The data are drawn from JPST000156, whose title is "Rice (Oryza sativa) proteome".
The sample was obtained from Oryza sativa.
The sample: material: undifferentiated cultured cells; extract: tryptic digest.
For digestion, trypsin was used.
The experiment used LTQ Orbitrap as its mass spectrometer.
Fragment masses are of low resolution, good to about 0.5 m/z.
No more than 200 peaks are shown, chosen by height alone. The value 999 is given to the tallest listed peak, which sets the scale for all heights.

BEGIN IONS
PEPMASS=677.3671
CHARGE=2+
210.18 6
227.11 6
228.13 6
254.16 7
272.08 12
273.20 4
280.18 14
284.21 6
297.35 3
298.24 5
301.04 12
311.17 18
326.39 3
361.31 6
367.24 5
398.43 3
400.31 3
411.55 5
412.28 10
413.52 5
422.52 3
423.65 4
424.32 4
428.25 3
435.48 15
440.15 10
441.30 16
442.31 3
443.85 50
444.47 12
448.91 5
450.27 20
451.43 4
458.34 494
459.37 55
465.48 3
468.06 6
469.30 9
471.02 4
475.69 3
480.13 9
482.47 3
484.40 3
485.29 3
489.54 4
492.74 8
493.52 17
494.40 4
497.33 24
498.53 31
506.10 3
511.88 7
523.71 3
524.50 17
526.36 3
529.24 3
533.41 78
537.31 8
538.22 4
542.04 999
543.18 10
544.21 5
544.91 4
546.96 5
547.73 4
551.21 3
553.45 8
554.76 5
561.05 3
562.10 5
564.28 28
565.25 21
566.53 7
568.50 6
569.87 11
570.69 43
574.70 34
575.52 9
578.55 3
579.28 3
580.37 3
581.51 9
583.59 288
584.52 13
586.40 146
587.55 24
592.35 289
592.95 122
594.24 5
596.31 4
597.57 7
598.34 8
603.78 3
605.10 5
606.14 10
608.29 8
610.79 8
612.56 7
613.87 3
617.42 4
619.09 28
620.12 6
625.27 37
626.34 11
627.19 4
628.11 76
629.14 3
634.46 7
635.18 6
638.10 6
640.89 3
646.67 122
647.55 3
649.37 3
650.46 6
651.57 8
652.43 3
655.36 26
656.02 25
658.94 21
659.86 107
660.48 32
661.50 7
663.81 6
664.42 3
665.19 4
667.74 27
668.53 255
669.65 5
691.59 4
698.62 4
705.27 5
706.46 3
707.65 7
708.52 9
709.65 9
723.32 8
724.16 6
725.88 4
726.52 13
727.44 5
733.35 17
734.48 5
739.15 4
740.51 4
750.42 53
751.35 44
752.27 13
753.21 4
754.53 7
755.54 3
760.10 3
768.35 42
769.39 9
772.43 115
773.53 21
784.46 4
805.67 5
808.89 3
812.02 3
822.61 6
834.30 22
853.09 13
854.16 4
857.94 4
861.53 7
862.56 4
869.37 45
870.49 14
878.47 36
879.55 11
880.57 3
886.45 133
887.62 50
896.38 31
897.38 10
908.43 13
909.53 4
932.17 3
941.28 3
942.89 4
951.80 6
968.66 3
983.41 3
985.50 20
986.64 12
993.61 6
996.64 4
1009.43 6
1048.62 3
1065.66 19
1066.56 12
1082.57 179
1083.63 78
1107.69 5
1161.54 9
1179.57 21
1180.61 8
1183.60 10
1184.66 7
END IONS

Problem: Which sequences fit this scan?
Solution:
1. VATPVNWKPGER 99%

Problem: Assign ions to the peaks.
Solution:
m/z 458.34: y4
m/z 586.40: y5
m/z 772.43: y6
m/z 886.45: y7
m/z 443.85: y7²⁺
m/z 1082.57: y9
m/z 542.04: y9²⁺
m/z 592.35: y10²⁺
m/z 768.35: b7
m/z 896.38: b8
m/z 497.33: b9²⁺
m/z 1179.57: b11
m/z 869.37: y7-NH3
m/z 583.59: y10-H2O²⁺
m/z 450.27: b5-H2O
m/z 564.28: b6-H2O
m/z 750.42: b7-H2O
m/z 878.47: b8-H2O
m/z 668.53: parent-H2O²⁺
m/z 451.43: b5-H2O+i
m/z 459.37: y4+i
m/z 587.55: y5+i
m/z 769.39: b7+i
m/z 773.53: y6+i
m/z 870.49: y7-NH3+i
m/z 879.55: b8-H2O+i
m/z 887.62: y7+i
m/z 897.38: b8+i
m/z 1083.63: y9+i
m/z 1180.61: b11+i

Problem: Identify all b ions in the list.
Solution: b7, b8, b9 and b11.

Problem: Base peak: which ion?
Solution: Assignment for m/z 542.04: y9²⁺, i.e. the last 9 residues (PVNWKPGER), charge 2+.

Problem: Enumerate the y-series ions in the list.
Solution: y4, y5, y6, y7, y9 and y10.